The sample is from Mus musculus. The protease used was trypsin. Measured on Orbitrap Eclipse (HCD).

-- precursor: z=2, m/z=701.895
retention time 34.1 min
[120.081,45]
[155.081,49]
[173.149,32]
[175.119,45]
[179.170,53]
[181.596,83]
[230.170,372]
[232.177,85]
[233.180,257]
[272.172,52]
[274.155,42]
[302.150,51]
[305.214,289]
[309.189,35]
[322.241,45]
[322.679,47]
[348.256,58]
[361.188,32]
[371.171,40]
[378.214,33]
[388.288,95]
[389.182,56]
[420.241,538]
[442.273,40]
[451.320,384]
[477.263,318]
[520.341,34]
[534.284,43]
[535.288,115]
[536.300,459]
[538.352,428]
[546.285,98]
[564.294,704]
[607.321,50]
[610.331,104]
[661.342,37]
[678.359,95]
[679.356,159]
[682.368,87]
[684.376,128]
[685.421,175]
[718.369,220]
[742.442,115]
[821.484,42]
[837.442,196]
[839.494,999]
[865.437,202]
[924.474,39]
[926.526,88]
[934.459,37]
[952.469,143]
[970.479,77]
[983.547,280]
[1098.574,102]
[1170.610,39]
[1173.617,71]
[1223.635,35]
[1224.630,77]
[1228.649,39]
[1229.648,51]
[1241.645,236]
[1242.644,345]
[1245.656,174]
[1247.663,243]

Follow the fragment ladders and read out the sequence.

Precursor: m/z 701.895; charge: 2+; neutral mass: 1401.775 Da.

y series | from C-terminus | start H2O + H+ (19.018):
y1 451.320: +432.302 = K(+304.21)
y2 538.352: +87.032 = S
y3 685.421: +147.069 = F
y4 742.442: +57.021 = G
y5 839.494: +97.052 = P
y6 926.526: +87.032 = S
y7 983.547: +57.021 = G
Last y ion to whole peptide (MH+): 419.24 = D with the terminal +304.21

The b series is read from the N-terminus and starts from a proton (1.007):
b1 420.241: +419.234 = D with the terminal +304.21
b2 477.263: +57.022 = G
b3 564.294: +87.031 = S
b4 661.342: +97.048 = P
b5 718.369: +57.027 = G
b6 865.437: +147.068 = F
b7 952.469: +87.032 = S
Last b ion to MH+ minus water: 432.30 = K(+304.21)

The peptide assignment is [TMTpro]-DGSPGFSK[TMTpro], for which the calculated mass is 1401.775 Da.

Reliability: almost certain
Explained peaks: imm F = 120.081, int PG = 155.081, int PGF = 302.150, cleaved tag = 305.214, int SPGF = 389.182, b1 = 420.241, y1 = 451.320, b2 = 477.263, y2-H2O = 520.341, a3 = 536.300, y2 = 538.352, b3-H2O = 546.285, b3 = 564.294, b4 = 661.342, y3 = 685.421, b5 = 718.369, y4 = 742.442, y5-H2O = 821.484, a6 = 837.442, y5 = 839.494, b6 = 865.437, a7 = 924.474, y6 = 926.526, b7-H2O = 934.459, b7 = 952.469, y7 = 983.547